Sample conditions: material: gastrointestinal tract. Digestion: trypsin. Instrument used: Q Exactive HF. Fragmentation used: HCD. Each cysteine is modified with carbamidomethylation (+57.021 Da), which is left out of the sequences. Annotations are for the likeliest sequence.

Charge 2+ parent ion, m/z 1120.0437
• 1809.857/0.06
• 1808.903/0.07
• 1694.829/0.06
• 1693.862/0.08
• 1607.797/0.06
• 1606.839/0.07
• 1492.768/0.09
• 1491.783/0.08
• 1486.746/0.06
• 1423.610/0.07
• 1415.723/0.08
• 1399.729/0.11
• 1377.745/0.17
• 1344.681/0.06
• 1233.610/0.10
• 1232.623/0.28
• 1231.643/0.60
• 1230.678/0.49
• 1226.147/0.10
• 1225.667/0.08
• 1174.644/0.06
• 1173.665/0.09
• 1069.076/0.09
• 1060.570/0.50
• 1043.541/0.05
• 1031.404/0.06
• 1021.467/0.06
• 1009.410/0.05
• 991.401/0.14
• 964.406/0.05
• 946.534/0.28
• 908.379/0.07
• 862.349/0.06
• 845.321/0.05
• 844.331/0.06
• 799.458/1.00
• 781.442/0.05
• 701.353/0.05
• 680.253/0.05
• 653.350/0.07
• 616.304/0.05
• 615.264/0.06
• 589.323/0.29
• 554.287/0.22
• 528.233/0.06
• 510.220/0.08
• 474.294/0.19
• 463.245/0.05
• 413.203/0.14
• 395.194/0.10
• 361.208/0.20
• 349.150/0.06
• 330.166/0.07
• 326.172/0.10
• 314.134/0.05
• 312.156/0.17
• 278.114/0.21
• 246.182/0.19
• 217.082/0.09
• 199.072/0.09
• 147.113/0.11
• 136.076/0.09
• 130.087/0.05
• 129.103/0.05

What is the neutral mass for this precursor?
(m/z − 1.00728) × 2 = 2238.073 Da.

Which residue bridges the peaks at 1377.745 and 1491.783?
The match is asparagine (N): gap 114.038, residue mass 114.043.

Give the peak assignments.
147.113 y1, 246.182 y2, 361.208 y3, 474.294 y4, 589.323 y5, 799.458 y7, 946.534 y8, 1060.570 y9, 1173.665 y10, 1230.678 y11, 1377.745 y12, 1491.783 y13, 1606.839 y14, 1693.862 y15, 1808.903 y16, 217.082 b2, 330.166 b3, 862.349 b8, 1009.410 b9, 129.103 y1-H2O, 130.087 y1-NH3, 781.442 y7-H2O, 1043.541 y9-NH3, 199.072 b2-H2O, 312.156 b3-H2O, 413.203 b4-H2O, 528.233 b5-H2O, 615.264 b6-H2O, 844.331 b8-H2O, 845.321 b8-NH3, 991.401 b9-H2O, 1423.610 b13-NH3, 326.172 PID internal, 554.287 PIDLD internal, 653.350 PIDLDV internal

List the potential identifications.
ESLTDSDNFGINFPIDLDVK
ID confidence: very high

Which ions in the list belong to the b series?
b2, b3, b8 and b9.

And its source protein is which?
Phospholipid scramblase (plscr3a, A2BEN3), residues 184 to 203.

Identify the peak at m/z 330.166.
m/z 330.166, ion b3, the first 3 residues (ESL), charge 1+.